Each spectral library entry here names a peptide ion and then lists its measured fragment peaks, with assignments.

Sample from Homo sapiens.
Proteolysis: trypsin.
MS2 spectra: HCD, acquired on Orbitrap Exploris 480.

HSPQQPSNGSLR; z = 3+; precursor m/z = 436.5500
110.071	613	imm. H
128.081	293	?
129.065	175	?
129.102	954	?
130.086	246	?
136.075	340	?
145.096	273	?
147.112	295	?
147.581	247	?
155.081	280	?
158.091	166	y1-NH3
173.091	414	?
175.118	903	y1
183.076	280	?
200.102	366	?
201.085	215	?
225.097	371	b2
225.607	205	b4++
226.118	321	?
232.139	434	?
254.113	201	?
271.139	231	?
272.171	351	?
292.169	198	?
339.178	157	?
343.169	159	?
354.175	141	int. PQQ
360.197	565	?
382.171	135	?
432.261	132	?
450.206	320	b4
473.281	999	?
546.296	298	y5
584.313	441	?
601.339	485	?
633.329	296	y6
672.374	666	?
686.300	134	?
730.381	491	y7
776.386	166	?
P(correct): 0.99

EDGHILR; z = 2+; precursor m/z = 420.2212
110.071	611	imm. H
112.087	137	imm. R-NH3
116.070	100	?
120.080	319	?
129.102	621	?
130.086	226	?
136.075	255	?
147.112	314	?
157.133	124	?
158.092	195	y1-NH3
160.079	128	?
167.093	150	int. GH-CO
171.112	131	?
175.118	999	y1
181.060	110	?
186.123	226	?
195.088	185	int. GH
199.070	150	?
227.065	137	b2-H2O
248.160	143	?
262.151	181	?
269.676	455	y4++
288.202	593	y2
298.186	359	y5++
355.701	193	y6++
393.151	400	?
401.286	771	y3
411.216	464	precursor-H2O++
506.230	130	?
537.297	123	?
538.348	140	y4
542.802	110	?
564.303	208	?
572.812	222	?
595.367	335	y5
618.253	102	?
627.296	123	?
707.360	132	?
710.395	128	y6
725.396	108	?
P(correct): 0.99

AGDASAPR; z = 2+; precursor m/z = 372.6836
112.087	100	imm. R-NH3
115.086	83	?
128.106	130	?
129.065	88	b2
129.102	455	?
130.086	118	?
143.117	999	?
147.112	196	?
158.091	72	y1-NH3
171.112	190	?
173.055	71	?
173.128	203	?
175.118	439	y1
183.112	141	?
201.123	85	?
204.133	72	?
226.118	246	?
228.133	82	?
244.092	93	b3
255.144	69	y2-NH3
261.154	153	?
279.155	143	?
287.176	224	?
304.160	84	?
315.165	109	?
333.686	69	?
348.187	312	?
364.685	82	?
417.242	145	?
429.245	660	?
430.243	289	y4
447.255	199	?
501.277	131	y5
544.271	119	?
557.303	145	?
558.285	287	?
571.280	85	?
575.312	223	?
645.318	206	?
673.321	76	y7
P(correct): 0.99

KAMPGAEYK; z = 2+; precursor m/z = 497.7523
110.071	288	?
129.102	999	y1-H2O
130.086	193	y1-NH3
131.081	555	?
132.076	81	?
136.075	221	imm. Y
147.112	366	y1
159.075	241	?
175.118	525	?
183.111	120	b2-NH3
187.143	88	?
200.138	96	b2
215.117	82	?
218.149	86	?
225.097	400	?
226.117	96	int. PGA
230.112	293	?
243.107	101	?
257.161	91	?
305.181	211	?
310.174	189	y2
313.168	120	b3-H2O
324.165	244	?
331.179	102	b3
355.160	263	int. PGAE
400.690	106	?
401.184	83	?
461.272	186	?
480.264	92	?
481.248	372	?
490.232	87	?
518.220	83	int. PGAEY
592.313	124	?
593.313	163	?
664.327	736	y6
685.330	78	b7
704.349	81	?
795.369	177	y7
835.415	145	?
866.403	191	y8
P(correct): 0.99